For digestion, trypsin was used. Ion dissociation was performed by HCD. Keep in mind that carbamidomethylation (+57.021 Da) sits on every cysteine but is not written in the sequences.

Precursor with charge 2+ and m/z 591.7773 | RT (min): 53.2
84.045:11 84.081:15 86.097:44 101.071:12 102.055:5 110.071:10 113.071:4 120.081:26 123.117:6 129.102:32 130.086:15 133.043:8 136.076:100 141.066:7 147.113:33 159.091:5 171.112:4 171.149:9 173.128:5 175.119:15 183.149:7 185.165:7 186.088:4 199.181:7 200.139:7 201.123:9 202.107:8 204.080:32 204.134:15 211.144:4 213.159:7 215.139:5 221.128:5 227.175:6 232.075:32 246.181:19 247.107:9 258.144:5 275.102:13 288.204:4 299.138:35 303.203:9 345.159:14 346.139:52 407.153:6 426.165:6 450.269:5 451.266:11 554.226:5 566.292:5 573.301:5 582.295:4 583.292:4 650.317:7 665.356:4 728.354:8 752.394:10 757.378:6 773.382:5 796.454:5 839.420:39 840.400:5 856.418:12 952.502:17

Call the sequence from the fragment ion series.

The precursor's neutral mass is 1181.540 Da, given m/z 591.7773 and charge 2+.

The y series goes from the C-terminus, and its starting value is water plus a proton (19.018):
y1 147.113: +128.095 = K
y2 204.134: +57.021 = G
y3 303.203: +99.069 = V
y4 450.269: +147.066 = F
y6 728.354: +278.085 = a gap that could be D + Y, or M + M(+15.99)
y7 856.418: +128.064 = Q
Mass difference, last y ion to MH+: 326.13 = maybe Y + Y

From these steps alone: (326.13 Da)Q(278.085 Da)FVGK.

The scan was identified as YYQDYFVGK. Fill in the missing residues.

326.13: YY, 326.127 by calculation
278.085: DY, 278.090 by calculation
Its calculated mass is 1181.539 Da, and the precursor gives 1181.540.

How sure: 99%
Marked peaks:
- 84.045: Q-NH3 immonium
- 84.081: K-NH3 immonium
- 101.071: Q immonium
- 120.081: F immonium
- 129.102: y1-H2O+
- 130.086: y1-NH3+
- 136.076: Y immonium
- 147.113: y1+
- 204.134: y2+
- 299.138: a2+
- 303.203: y3+
- 407.153: int. YQD
- 426.165: int. DYF
- 450.269: y4+
- 554.226: int. QDYF
- 728.354: y6+
- 856.418: y7+